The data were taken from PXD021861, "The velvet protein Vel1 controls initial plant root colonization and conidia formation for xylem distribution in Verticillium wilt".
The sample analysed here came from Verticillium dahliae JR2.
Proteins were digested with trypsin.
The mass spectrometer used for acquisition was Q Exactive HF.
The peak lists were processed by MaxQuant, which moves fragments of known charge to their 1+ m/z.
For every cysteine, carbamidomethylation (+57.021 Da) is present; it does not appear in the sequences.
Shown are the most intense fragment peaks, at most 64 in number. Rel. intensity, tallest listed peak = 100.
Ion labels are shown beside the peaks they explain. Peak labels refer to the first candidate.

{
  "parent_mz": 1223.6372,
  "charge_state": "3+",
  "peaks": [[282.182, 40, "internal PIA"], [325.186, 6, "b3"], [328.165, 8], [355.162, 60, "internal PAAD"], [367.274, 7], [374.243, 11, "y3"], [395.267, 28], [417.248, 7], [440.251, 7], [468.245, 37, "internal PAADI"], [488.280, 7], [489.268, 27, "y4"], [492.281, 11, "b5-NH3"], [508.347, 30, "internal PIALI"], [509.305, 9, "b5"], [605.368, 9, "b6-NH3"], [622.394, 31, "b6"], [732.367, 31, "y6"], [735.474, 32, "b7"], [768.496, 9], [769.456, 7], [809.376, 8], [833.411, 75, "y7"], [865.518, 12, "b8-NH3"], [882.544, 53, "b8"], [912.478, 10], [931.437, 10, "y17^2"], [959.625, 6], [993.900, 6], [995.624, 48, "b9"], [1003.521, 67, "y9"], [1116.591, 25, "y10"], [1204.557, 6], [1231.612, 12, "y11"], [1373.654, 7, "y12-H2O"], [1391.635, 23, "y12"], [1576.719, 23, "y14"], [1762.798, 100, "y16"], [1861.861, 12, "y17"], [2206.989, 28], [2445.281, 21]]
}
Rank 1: NLPIALIFLPAADIPTFVGEGQCDLGITGWDQVK
Chance of being right: 0.99
PTMs: only the fixed ones; Elemental formula: C169H262N40O49S; Calculated monoisotopic mass: 3667.8960 Da; Precursor error: -1.7 ppm; Share of listed intensity explained: 83%; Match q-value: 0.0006; Measured neutral mass: 3667.890 Da; Order not shown by the fragments: N1-P3, I4-A5, P10-F17, G19-E20, G21-Q22, G26-I27, G29-W30, Q32-K34